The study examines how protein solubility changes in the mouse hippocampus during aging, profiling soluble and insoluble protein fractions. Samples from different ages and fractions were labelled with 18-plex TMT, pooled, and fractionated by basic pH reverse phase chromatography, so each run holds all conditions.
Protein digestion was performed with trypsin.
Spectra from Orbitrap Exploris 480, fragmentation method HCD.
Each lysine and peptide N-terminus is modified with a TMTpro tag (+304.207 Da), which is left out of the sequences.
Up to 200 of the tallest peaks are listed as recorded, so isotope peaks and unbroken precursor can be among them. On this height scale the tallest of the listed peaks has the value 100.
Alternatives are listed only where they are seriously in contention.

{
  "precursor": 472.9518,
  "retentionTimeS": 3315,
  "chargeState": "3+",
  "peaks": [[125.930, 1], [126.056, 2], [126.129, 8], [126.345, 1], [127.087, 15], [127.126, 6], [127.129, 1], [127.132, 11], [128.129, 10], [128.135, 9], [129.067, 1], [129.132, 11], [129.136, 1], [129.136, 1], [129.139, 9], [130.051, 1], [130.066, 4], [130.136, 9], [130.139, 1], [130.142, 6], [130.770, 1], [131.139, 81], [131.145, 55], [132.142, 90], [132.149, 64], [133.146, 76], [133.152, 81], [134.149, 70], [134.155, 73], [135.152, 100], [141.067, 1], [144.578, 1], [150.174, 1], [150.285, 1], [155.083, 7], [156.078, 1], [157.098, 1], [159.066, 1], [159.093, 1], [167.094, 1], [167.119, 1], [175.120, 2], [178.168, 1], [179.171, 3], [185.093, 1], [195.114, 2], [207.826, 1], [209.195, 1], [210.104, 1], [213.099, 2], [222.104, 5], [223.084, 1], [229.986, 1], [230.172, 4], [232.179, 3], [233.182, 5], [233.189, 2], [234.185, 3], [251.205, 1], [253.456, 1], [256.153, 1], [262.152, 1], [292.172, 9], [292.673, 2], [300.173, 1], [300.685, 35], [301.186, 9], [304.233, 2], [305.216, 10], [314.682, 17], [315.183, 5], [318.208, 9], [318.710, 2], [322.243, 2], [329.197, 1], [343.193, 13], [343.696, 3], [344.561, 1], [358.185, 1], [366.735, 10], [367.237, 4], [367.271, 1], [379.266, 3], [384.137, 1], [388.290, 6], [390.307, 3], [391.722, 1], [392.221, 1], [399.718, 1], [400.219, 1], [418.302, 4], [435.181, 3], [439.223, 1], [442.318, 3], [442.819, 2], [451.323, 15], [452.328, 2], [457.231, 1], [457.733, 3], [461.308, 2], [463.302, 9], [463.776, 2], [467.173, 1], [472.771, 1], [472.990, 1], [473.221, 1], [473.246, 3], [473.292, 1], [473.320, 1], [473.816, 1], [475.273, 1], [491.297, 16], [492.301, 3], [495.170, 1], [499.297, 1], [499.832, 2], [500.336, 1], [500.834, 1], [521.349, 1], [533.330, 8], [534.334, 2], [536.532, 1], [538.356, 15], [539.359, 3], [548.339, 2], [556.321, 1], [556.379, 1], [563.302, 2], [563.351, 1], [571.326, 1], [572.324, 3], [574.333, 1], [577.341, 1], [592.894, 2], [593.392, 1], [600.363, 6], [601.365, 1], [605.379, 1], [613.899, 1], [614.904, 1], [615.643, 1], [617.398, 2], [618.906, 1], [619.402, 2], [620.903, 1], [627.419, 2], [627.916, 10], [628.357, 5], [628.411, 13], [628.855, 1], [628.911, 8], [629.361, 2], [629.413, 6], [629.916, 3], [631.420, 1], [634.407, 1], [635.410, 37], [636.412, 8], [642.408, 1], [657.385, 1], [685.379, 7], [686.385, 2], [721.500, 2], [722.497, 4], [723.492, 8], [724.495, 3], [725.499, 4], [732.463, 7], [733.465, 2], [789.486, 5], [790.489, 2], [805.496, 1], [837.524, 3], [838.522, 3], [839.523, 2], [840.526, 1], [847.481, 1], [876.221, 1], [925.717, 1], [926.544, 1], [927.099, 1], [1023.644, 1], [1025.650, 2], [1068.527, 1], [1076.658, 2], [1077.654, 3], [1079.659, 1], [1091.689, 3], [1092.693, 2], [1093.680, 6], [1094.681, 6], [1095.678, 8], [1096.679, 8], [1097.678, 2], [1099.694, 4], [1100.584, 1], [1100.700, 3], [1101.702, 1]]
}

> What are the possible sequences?
WHGPPSK [0.98]

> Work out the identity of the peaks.
  126.13 reporter ion
  127.09 internal GP-CO
  127.13 reporter ion
  127.13 reporter ion
  127.13 reporter ion
  128.13 reporter ion
  128.14 reporter ion
  129.13 reporter ion
  129.14 reporter ion
  129.14 reporter ion
  129.14 reporter ion
  130.14 reporter ion
  130.14 reporter ion
  130.14 reporter ion
  131.14 reporter ion
  131.15 reporter ion
  132.14 reporter ion
  132.15 reporter ion
  133.15 reporter ion
  133.15 reporter ion
  134.15 reporter ion
  134.16 reporter ion
  135.15 reporter ion
  155.08 internal GP
  157.10 internal PS-CO
  159.09 immonium W
  167.12 internal PP-CO
  185.09 internal PS
  195.11 internal PP
  305.22 intact tag
  314.68 b2++
  315.18 b2++ 13C
  318.21 y3++
  318.71 y3++ 13C
  343.19 b3++
  343.70 b3++ 13C
  366.74 y4++
  367.24 y4++ 13C
  391.72 b4++
  451.32 y1
  452.33 y1 13C
  463.30 a1
  463.78 y6++
  491.30 b1
  492.30 b1 13C
  538.36 y2
  539.36 y2 13C
  600.36 a2
  601.37 a2 13C
  617.40 y3-H2O
  628.36 b2
  635.41 y3
  636.41 y3 13C
  657.39 a3
  685.38 b3
  686.39 b3 13C
  732.46 y4
  733.47 y4 13C
  789.49 y5
  790.49 y5 13C
  926.54 y6

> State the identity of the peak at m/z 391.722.
Peak at m/z 391.722, assigned b4++: the first 4 residues (WHGP), charge 2+.